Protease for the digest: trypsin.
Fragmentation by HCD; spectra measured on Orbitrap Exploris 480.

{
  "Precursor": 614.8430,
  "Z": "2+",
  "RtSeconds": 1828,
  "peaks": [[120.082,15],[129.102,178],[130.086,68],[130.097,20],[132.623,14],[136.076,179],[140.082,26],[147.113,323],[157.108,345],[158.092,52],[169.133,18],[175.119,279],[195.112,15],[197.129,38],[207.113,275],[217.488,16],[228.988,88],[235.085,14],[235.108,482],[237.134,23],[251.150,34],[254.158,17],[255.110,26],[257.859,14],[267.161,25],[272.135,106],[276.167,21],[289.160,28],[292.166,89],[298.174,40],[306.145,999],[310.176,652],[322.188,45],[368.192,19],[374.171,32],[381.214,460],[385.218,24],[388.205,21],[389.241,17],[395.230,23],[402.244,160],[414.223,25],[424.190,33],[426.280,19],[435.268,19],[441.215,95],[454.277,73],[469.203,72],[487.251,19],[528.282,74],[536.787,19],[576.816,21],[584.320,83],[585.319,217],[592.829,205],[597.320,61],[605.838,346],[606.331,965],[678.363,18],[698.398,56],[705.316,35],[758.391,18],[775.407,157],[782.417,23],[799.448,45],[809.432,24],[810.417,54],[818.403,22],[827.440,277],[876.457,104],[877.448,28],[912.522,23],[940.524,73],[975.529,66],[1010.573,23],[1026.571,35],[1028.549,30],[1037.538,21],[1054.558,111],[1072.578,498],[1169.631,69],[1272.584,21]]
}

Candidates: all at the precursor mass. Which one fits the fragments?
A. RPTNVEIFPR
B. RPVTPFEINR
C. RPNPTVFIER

B, i.e. RPVTPFEINR. Count of matched b and y ions: 6 for A, 18 for B and 6 for C.

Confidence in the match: firm, 99%
Assigned peaks:
175.119  y1
289.160  y2
402.244  y3
678.363  y5
775.407  y6
388.205  y6^2
876.457  y7
975.529  y8
1072.578  y9
536.787  y9^2
254.158  b2
454.277  b4
276.167  b5^2
698.398  b6
827.440  b7
414.223  b7^2
940.524  b8
1054.558  b9
157.108  y1-H2O
158.092  y1-NH3
272.135  y2-NH3
385.218  y3-NH3
758.391  y6-NH3
528.282  y9-NH3^2
237.134  b2-NH3
267.161  b5-H2O^2
809.432  b7-H2O
810.417  b7-NH3
1037.538  b9-NH3
426.280  a4
799.448  a7
912.522  a8
1026.571  a9
605.838  p-H2O^2
606.331  p-NH3^2
298.174  internal-PVT
374.171  internal-PFE
395.230  internal-PVTP
487.251  internal-PFEI
120.082  immonium F